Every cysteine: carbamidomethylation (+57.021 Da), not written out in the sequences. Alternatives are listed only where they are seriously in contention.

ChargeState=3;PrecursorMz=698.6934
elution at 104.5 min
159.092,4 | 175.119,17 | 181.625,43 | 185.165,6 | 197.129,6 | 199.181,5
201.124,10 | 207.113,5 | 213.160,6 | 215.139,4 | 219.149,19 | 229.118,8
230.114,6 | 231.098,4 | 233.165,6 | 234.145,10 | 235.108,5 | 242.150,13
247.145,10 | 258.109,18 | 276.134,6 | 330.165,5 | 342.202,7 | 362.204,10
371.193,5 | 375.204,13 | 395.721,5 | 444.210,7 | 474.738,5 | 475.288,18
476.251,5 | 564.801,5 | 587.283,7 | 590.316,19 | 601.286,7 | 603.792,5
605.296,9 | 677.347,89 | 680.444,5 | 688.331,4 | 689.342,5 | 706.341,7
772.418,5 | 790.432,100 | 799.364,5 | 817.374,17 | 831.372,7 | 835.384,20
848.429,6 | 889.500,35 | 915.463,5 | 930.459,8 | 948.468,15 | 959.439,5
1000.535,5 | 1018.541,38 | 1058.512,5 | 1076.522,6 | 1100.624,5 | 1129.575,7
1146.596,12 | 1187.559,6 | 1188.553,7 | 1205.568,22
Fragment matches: 234.145: y2; 362.204: y3; 475.288: y4; 590.316: y5; 677.347: y6; 790.432: y7; 395.721: y7^2+; 889.500: y8; 1018.541: y9; 1146.596: y10; 247.145: b2; 375.204: b3; 476.251: b4; 605.296: b5; 706.341: b6; 835.384: b7; 948.468: b8; 1076.522: b9; 1205.568: b10; 772.418: y7-H2O; 1000.535: y9-H2O; 1129.575: y10-NH3; 564.801: y10-H2O^2+; 915.463: y16-H2O^2+; 587.283: b5-H2O; 688.331: b6-H2O; 817.374: b7-H2O; 930.459: b8-H2O; 1058.512: b9-H2O; 1187.559: b10-H2O; 1188.553: b10-NH3; 219.149: a2; 185.165: int VI-CO; 201.124: int IS; 213.160: int VI; 229.118: int EV; 230.114: int QT; 231.098: int TE; 242.150: int LQ; 258.109: int QE; 276.134: int FQ; 342.202: int EVI; 371.193: int ELQ; 444.210: int SDLQ
Sequences that fit:
1) VFQTETELQEVISDLQSK	almost certain, 99%
PTMs: none; Error: +2.6 ppm; Share of listed intensity explained: 81%; Cleavages seen: 15 of 17; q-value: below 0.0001

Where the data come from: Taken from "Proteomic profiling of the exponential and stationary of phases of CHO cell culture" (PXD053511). Taxonomy: Cricetulus griseus. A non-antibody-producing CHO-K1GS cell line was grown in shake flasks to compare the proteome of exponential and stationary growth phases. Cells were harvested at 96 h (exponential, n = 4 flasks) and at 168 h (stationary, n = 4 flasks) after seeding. Experimental condition: strain: CHO-K1GS (non-antibody producing); material: cell pellet; medium: CD FortiCHO with 4 mM L-glutamine; treatment: cycloheximide before harvest; dose: 100 µg/ml for 5 min; time: 96 h (exponential phase). Proteolysis: trypsin. Spectra were acquired by HCD fragmentation; the instrument was Orbitrap Eclipse.